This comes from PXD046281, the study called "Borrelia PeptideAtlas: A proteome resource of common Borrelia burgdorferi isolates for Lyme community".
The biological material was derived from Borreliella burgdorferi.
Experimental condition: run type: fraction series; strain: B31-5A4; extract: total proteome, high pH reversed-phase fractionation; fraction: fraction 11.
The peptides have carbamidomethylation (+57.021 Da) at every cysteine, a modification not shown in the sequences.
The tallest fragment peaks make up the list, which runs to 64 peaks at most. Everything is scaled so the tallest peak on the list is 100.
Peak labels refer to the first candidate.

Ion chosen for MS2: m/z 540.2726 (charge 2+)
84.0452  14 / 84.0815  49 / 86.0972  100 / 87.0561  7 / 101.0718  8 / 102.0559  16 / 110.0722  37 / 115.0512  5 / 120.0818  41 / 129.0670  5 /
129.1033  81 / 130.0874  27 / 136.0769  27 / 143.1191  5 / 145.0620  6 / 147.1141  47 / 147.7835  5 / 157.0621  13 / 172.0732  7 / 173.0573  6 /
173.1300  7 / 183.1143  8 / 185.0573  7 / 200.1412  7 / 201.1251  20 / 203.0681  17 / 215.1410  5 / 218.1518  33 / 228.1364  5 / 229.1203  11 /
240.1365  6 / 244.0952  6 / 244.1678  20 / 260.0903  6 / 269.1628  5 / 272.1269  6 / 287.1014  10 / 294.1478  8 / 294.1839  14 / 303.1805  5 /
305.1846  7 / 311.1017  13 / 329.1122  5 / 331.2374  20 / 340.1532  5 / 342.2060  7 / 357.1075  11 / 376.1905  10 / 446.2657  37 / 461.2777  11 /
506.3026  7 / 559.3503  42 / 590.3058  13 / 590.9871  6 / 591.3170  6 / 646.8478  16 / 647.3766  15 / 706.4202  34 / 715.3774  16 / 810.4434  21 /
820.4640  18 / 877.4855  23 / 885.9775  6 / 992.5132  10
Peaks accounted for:
m/z 84.0815: imm(K-NH3)
m/z 86.0972: imm(L/I)
m/z 87.0561: imm(N)
m/z 120.0818: imm(F)
m/z 129.1033: y1-H2O
m/z 130.0874: y1-NH3
m/z 145.0620: int(N(+0.98)G-CO)
m/z 147.1141: y1
m/z 172.0732: int(GN)
m/z 173.0573: int(N(+0.98)G)
m/z 185.0573: b2-H2O
m/z 200.1412: y2-H2O
m/z 201.1251: y2-NH3
m/z 203.0681: b2
m/z 218.1518: y2
m/z 229.1203: int(LD)
m/z 260.0903: b3
m/z 287.1014: int(N(+0.98)GN)
m/z 331.2374: y3
m/z 342.2060: int(LDI)
m/z 357.1075: b4-NH3
m/z 376.1905: int(FLD)
m/z 446.2657: y4
m/z 559.3503: y5
m/z 706.4202: y6
m/z 820.4640: y7
m/z 877.4855: y8
m/z 992.5132: y9
Best match: SN(+0.98)GNFLDIAK
Confidence in the match: very high, 99%
Not ruled out: n/a
PTMs: deamidation on N2 | Elemental formula: C47H74N12O17 | Explained intensity: 65% | Bonds covered: 9 of 9 | Observed mass: 1078.531 Da | Stretches of unproven order: none